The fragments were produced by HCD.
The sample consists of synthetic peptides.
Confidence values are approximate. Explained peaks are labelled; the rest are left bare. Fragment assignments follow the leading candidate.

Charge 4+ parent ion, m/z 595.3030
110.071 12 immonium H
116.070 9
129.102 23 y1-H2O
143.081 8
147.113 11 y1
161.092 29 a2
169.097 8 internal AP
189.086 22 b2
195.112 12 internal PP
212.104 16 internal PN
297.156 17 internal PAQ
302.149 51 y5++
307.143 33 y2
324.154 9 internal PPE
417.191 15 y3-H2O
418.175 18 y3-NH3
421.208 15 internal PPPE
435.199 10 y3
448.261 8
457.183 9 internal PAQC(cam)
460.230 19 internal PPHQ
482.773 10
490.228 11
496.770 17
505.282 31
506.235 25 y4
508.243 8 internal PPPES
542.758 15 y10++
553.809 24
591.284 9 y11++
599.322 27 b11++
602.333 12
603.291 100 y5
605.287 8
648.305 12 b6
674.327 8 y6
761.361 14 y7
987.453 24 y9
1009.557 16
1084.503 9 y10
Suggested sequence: TSPPHQPKLPNPPPESAPAQC(cam)K
Confidence in the match: high, 99%
Modifications: carbamidomethylation on C21
Molecular formula: C104H164N30O32S
Calculated monoisotopic mass: 2377.1849 Da
Cleavages seen: 12 of 21
Measured neutral mass: 2377.183 Da
Order taken from the database: T1-S2, P3-Q6, P7-N11, P14-E15